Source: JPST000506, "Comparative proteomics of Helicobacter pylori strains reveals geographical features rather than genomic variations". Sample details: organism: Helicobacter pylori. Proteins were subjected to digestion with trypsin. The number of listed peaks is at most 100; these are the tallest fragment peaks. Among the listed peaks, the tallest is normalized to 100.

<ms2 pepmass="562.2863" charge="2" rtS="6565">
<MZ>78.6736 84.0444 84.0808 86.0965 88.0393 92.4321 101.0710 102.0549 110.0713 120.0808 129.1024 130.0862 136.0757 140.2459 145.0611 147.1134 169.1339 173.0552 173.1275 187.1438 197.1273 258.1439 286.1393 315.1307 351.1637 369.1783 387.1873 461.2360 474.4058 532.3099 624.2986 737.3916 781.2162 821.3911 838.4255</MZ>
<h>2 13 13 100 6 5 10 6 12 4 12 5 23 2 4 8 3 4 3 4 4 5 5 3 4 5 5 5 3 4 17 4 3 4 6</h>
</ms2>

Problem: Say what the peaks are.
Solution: immonium E-H2O (84.0444), immonium K-NH3 (84.0808), immonium L/I (86.0965), a1 (88.0393), immonium Q (101.0710), immonium E (102.0549), y1-H2O (129.1024), y1-NH3 (130.0862), immonium Y (136.0757), a2 (145.0611), y1 (147.1134), b2 (173.0552), a3 (258.1439), b3 (286.1393), int(GQE) (315.1307), b4-H2O (369.1783), b4 (387.1873), y4 (461.2360), y5 (624.2986), y6 (737.3916), y7 (838.4255)

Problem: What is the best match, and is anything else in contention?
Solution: {"N[+0.9840]GLTIYGQEK": 0.98}

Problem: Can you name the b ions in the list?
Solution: b2, b3 and b4.